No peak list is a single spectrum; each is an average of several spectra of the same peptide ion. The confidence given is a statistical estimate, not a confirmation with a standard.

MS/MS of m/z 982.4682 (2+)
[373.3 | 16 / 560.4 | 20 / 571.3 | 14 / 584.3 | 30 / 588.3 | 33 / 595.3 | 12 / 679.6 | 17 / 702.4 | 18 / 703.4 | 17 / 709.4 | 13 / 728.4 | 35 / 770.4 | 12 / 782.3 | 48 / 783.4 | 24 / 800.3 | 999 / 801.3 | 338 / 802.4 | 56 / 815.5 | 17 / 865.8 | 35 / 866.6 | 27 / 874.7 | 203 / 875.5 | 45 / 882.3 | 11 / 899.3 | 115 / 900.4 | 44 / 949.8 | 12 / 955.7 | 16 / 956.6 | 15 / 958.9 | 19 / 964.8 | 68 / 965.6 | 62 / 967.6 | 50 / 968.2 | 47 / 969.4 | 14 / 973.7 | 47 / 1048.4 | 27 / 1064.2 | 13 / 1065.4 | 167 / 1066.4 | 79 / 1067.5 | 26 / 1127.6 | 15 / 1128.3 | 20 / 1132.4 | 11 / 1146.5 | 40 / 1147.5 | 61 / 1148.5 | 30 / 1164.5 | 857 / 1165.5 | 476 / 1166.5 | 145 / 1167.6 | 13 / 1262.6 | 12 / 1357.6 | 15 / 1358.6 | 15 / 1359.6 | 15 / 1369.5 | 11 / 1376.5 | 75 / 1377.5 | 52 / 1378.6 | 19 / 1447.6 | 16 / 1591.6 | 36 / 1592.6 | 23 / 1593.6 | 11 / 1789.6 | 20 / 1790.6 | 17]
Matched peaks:
| m/z | ion |
|---|---|
| 1065.4 | y9+ |
| 1164.5 | y10+ |
| 1376.5 | y12+ |
| 1591.6 | y15+ |
| 874.7 | y16++ |
| 588.3 | b6+ |
| 800.3 | b8+ |
| 899.3 | b9+ |
| 1369.5 | b13+ |
| 1789.6 | b17+ |
| 1048.4 | y9-NH3+ |
| 1146.5 | y10-H2O+ |
| 1147.5 | y10-NH3+ |
| 782.3 | b8-H2O+ |
| 783.4 | b8-H2O+ isotope |
| 801.3 | b8+ isotope |
| 900.4 | b9+ isotope |
| 1066.4 | y9+ isotope |
| 1148.5 | y10-NH3+ isotope |
| 1165.5 | y10+ isotope |
| 1377.5 | y12+ isotope |
| 1592.6 | y15+ isotope |
| 1790.6 | b17+ isotope |
Possible peptides:
#1 SERGSAPDVPMQNYGSLR - firm
Calculated mass: 1962.9218 Da | Explained intensity: 78% | Cleavages seen: 7 of 17 | Stretches of unproven order: S1-E2, G4-A6, P7-D8, P10-N13, Y14-L17

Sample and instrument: The sample analysed here came from Gallus gallus. Fragmentation was carried out by CID. Fragments were measured at unit resolution, so match them within 0.5 m/z.